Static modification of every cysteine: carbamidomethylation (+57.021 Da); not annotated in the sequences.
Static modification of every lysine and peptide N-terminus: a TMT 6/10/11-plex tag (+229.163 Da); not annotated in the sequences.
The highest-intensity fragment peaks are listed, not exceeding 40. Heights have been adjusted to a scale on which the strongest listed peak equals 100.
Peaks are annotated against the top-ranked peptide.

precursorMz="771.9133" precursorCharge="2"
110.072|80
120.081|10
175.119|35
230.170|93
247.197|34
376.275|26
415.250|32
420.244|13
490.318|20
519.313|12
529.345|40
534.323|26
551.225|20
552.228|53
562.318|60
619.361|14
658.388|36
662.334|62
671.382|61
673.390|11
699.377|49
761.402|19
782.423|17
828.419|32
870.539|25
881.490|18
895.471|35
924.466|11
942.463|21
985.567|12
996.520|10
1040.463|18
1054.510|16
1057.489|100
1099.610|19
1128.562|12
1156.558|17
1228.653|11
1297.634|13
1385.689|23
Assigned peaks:
* 376.275 = y1 +K
* 490.318 = y2 +N
* 619.361 = y3 +E
* 782.423 = y4 +Y
* 881.490 = y5 +V
* 996.520 = y6 +D
* 662.334 = b3 +W[Dioxidation]VD
* 761.402 = b4 +V
* 924.466 = b5 +Y
* 420.244 = a1
* 519.313 = a2
* 230.170 = whole tag
Best candidate: W[Dioxidation]VDVYENK
Reliability: 90%
Close rivals: nothing close
Modified residues: dioxidation on W1; Calculated monoisotopic mass: 1541.8132 Da; Order not fixed by the main ion series: W1-V2

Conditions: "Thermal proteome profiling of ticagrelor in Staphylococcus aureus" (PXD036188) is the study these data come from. organism=Staphylococcus aureus. Cells or lysate treated with ticagrelor doses, heated across a temperature range; soluble protein collected, processed by modified SP3, trypsin-digested, TMT-labelled, analysed by shotgun LC-MS/MS on a Q Exactive Orbitrap. The sample: tmt mix: ticagrelor doses and temperatures (2D thermal proteome profiling). Digest: trypsin. Instrument of acquisition: Q Exactive.